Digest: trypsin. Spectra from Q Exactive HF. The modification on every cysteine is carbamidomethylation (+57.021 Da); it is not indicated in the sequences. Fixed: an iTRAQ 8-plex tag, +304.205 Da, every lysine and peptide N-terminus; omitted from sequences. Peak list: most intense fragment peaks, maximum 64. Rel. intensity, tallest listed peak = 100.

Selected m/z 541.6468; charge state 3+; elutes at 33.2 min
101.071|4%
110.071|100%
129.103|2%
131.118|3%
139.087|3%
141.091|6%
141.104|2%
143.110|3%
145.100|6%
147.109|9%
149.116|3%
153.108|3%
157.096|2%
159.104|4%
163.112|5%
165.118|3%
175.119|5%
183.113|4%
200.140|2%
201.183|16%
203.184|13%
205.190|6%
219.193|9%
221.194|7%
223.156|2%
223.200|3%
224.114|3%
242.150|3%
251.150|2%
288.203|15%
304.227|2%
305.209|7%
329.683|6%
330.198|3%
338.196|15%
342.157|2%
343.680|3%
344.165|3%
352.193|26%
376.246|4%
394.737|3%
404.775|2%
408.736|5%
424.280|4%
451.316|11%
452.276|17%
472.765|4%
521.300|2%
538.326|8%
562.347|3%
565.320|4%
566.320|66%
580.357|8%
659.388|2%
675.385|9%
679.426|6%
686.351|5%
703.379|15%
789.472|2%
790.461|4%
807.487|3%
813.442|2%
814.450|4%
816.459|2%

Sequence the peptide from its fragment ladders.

The 3+ precursor at m/z 541.6468 corresponds to a neutral mass of 1621.919 Da.

y ions read from the C-terminal end; the starting point is water plus a proton (19.018):
y1 451.316: +432.298 = K(+304.21)
y2 580.357: +129.041 = E
y3 679.426: +99.069 = V
y4 807.487: +128.061 = Q
Intact peptide (MH+) less the final y ion: 815.44 = a gap, left open

In the b series, reading runs from the N-terminus and begins at a proton (1.007):
b1 452.276: +451.269 = F with the terminal +304.21
b2 566.320: +114.044 = N
b3 703.379: +137.059 = H
b4 816.459: +113.080 = L/I

Answer: the peptide is FNHLQVEK, with calculated mass 1621.940 Da. These steps cannot tell L from I.

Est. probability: 90%
Peak identities:
| m/z | ion |
|---|---|
| 451.316 | y1 +K |
| 580.357 | y2 +E |
| 679.426 | y3 +V |
| 807.487 | y4 +Q |
| 452.276 | b1 +F |
| 566.320 | b2 +N |
| 703.379 | b3 +H |
| 352.193 | b3^2+ |
| 816.459 | b4 +L |
| 408.736 | b4^2+ |
| 472.765 | b5^2+ +Q |
| 562.347 | y2-H2O |
| 789.472 | y4-H2O |
| 790.461 | y4-NH3 |
| 686.351 | b3-NH3 |
| 343.680 | b3-NH3^2+ |
| 424.280 | a1 |
| 538.326 | a2 |
| 675.385 | a3 |
| 223.156 | internal HL-CO |
| 242.150 | internal LQ |
| 251.150 | internal HL |
| 101.071 | imm(Q) |
| 110.071 | imm(H) |
| 305.209 | whole tag |